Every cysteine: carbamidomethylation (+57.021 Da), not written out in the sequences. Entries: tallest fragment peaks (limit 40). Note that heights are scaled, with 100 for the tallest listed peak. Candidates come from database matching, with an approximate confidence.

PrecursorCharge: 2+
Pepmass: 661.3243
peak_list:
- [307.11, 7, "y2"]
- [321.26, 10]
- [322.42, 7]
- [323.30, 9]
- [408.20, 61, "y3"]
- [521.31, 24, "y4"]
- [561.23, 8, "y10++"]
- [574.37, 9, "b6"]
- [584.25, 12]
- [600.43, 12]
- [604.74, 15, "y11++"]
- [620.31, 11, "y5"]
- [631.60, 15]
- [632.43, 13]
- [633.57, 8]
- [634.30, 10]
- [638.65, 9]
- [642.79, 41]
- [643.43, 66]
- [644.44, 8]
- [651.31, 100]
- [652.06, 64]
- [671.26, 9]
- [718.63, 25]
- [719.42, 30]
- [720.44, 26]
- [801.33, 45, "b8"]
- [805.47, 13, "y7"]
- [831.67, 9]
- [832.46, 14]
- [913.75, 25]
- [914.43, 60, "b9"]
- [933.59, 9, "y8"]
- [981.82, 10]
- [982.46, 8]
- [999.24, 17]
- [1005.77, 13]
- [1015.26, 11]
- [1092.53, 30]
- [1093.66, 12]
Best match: (ac)-ASSTQGQVITCK (very high)
Monoisotopic mass: 1320.6344 Da
Precursor mass error: -0.2 ppm
Share of listed intensity explained: 30%
Cleavages seen: 9 of 11
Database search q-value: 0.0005
Species: Oryza sativa
Measured neutral mass: 1320.634 Da
Order not fixed by the main ion series: S3-T4, C11-K12

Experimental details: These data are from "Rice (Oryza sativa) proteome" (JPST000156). Taxonomy: Oryza sativa. Conditions of this sample: material: undifferentiated cultured cells; extract: tryptic digest; fraction: SCX fraction 1. Protease for the digest: trypsin. Note that the instrument was LTQ Orbitrap. MS2 resolution: low (0.5 m/z tolerance).